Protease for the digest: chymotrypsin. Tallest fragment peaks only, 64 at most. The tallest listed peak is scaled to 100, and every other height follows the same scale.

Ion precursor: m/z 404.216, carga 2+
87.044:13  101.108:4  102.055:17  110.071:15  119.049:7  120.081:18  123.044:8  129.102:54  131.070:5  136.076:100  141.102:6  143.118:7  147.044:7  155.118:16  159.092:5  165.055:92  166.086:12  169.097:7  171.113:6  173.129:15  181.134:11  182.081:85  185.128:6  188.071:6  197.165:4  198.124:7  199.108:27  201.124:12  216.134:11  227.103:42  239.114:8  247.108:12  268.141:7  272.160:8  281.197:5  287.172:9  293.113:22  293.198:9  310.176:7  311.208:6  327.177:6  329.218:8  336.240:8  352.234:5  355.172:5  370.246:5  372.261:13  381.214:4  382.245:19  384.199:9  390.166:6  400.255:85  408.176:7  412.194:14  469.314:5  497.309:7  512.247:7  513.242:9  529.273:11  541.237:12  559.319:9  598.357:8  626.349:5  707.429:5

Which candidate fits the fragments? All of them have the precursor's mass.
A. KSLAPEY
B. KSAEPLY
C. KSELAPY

Result: A, KSLAPEY. The b and y ion matches total 7 for A, 4 for B and 3 for C.

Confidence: confident, 99%
Matched peaks: 101.108 is a1; 102.055 is E immonium; 136.076 is Y immonium; 141.102 is internal AP-CO; 169.097 is internal AP; 173.129 is internal SL-CO; 182.081 is y1; 185.128 is internal LA; 198.124 is b2-H2O; 199.108 is b2-NH3; 201.124 is internal SL; 216.134 is b2; 227.103 is internal PE; 272.160 is internal SLA; 293.113 is y2-H2O; 311.208 is b3-H2O; 329.218 is b3; 372.261 is a4; 382.245 is b4-H2O; 390.166 is y3-H2O; 400.255 is b4; 408.176 is y3; 469.314 is a5; 497.309 is b5; 598.357 is a6; 626.349 is b6